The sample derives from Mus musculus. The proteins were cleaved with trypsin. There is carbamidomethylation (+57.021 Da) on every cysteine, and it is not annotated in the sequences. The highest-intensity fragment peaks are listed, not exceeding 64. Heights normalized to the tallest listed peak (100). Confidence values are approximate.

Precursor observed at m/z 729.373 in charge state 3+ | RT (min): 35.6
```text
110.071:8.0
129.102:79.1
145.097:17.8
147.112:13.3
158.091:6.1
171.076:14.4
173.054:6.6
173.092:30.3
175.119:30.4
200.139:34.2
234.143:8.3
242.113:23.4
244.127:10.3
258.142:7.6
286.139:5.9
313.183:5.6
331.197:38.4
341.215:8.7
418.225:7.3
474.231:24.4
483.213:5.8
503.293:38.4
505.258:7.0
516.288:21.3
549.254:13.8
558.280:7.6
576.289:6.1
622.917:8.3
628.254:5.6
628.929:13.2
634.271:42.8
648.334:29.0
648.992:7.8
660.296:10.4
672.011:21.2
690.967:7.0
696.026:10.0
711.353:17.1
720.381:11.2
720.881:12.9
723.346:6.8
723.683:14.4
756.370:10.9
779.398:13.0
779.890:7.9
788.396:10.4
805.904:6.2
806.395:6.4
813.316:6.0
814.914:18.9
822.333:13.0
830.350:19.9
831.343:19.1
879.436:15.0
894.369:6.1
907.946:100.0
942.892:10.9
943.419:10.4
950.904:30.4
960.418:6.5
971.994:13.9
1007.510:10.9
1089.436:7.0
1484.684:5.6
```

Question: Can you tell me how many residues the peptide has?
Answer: Length: 23 residues.

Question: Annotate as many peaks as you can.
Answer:
| m/z | ion |
|---|---|
| 147.11 | y1 +K |
| 234.14 | y2 +S |
| 331.20 | y3 +P |
| 418.23 | y4 +S |
| 505.26 | y5 +S |
| 576.29 | y6 +A |
| 779.40 | y16^2 |
| 814.91 | y17^2 +A |
| 879.44 | y18^2 +E |
| 907.95 | y19^2 +G |
| 971.99 | y20^2 +K |
| 648.33 | y20^3 |
| 1007.51 | y21^2 +A |
| 672.01 | y21^3 |
| 173.09 | b2 +TA |
| 244.13 | b3 +A |
| 558.28 | b6 +KGE |
| 756.37 | b16^2 |
| 805.90 | b17^2 +V |
| 129.10 | y1-H2O |
| 313.18 | y3-H2O |
| 806.40 | y17-NH3^2 |
| 145.10 | a2 |
| 723.68 | p-NH3^3 |
| 258.14 | internal VAS |

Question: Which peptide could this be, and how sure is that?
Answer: TAAKGEATAERPGEAAVASSPSK
Chance of being right: 0.99